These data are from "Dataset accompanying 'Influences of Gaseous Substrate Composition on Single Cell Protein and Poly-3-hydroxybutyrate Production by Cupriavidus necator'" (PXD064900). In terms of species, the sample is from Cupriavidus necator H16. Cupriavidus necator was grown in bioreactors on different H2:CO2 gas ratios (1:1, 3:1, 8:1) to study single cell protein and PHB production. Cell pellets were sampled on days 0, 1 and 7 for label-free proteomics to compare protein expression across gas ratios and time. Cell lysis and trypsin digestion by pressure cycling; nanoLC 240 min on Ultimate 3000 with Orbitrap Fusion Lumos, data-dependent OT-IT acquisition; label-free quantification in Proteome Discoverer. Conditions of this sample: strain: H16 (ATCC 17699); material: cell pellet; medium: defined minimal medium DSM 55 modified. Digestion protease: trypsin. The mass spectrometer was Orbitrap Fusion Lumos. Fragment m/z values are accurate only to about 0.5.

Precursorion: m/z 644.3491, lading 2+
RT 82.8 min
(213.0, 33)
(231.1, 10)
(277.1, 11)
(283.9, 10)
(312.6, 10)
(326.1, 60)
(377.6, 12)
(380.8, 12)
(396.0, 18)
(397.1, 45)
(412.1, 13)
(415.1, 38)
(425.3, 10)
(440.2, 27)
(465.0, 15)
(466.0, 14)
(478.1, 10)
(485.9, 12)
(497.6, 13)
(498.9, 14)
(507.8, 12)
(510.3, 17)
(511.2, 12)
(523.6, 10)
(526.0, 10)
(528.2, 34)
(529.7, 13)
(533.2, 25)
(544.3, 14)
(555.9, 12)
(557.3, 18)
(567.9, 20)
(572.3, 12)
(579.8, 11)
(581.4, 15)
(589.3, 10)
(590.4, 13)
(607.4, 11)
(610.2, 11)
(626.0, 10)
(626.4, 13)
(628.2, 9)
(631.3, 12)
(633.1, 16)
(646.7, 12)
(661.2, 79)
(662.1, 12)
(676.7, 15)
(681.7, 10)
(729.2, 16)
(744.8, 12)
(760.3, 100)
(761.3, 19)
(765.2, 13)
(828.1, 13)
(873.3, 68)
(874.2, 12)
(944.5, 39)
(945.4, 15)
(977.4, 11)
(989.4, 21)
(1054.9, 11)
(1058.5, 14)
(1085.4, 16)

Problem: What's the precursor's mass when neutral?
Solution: Result 1286.684 Da; calc: (m/z − 1.00728) × 2.

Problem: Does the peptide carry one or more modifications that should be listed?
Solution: No, none.

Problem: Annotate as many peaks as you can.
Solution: 533.2 is y5; 661.2 is y6; 760.3 is y7; 380.8 is y7^2; 873.3 is y8; 944.5 is y9; 579.8 is y11^2; 231.1 is b2; 415.1 is b4; 528.2 is b5; 213.0 is b2-18; 326.1 is b3-18; 397.1 is b4-18; 510.3 is b5-18; 662.1 is y6 isotope; 761.3 is y7 isotope; 874.2 is y8 isotope; 945.4 is y9 isotope

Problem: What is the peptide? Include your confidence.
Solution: ETLALVQAASER
Certainty: almost certain
Other contenders: -

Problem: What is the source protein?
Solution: Arsenate reductase (arsC2, Q0K5S8), residues 15 to 26.